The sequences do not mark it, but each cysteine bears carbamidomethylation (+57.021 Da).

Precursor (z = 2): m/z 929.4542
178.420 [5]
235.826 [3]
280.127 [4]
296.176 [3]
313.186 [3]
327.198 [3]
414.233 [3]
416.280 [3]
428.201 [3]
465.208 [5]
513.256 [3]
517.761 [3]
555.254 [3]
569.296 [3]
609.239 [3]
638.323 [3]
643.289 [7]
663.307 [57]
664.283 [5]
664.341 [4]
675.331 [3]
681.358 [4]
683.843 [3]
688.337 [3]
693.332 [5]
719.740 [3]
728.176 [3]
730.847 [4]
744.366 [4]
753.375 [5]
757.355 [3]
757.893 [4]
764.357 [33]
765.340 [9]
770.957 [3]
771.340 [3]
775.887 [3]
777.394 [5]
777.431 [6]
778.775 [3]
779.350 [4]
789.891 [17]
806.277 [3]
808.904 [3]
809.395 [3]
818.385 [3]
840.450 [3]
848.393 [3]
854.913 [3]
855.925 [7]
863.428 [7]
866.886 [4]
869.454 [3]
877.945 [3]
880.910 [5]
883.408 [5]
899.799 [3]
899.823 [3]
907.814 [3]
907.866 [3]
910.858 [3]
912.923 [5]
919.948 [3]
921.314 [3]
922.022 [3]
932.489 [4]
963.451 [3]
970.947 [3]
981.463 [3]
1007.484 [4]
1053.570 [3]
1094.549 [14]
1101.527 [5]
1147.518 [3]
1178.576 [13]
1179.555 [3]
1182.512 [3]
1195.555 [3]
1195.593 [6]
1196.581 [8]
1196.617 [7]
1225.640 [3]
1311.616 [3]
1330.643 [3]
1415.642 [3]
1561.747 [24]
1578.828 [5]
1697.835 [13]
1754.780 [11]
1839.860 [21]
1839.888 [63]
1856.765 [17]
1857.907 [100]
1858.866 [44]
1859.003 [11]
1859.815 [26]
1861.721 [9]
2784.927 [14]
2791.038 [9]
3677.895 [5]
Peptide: QLASEDISHITPTQGFN
Probability: 0.99
Calculated monoisotopic mass: 1856.8905 Da; Error: +1.8 ppm; Explained intensity: 25%; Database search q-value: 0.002; Species: Mus musculus; Residues whose order the peaks leave open: Q1-A3, S4-I7, S8-H9, P12-T13, Q14-G15
Fragment annotation: 280.127 (y2) | 313.186 (b3) | 465.208 (y4) | 663.307 (y6) | 688.337 (b13-H2O++) | 764.357 (y7) | 789.891 (b15++) | 854.913 (b16-NH3++) | 863.428 (b16++) | 963.451 (b9-H2O) | 981.463 (b9) | 1094.549 (b10) | 1101.527 (y10) | 1178.576 (b11-NH3) | 1195.593 (b11) | 1311.616 (y12-H2O) | 1561.747 (b15-NH3)

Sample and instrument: Sampled organism(s): Mus musculus. Sperm lysed in 6 M urea, methanol-chloroform precipitation, Rapigest, DTT reduction, iodoacetamide alkylation, in-solution trypsin digestion, C18 tip cleanup; nanoLC C18 18-min gradient on timsTOF Pro, positive mode. Experimental condition: material: sperm; genotype: wild type; extract: urea lysate, trypsin digest. The sample was digested using trypsin. Acquired on timsTOF Pro.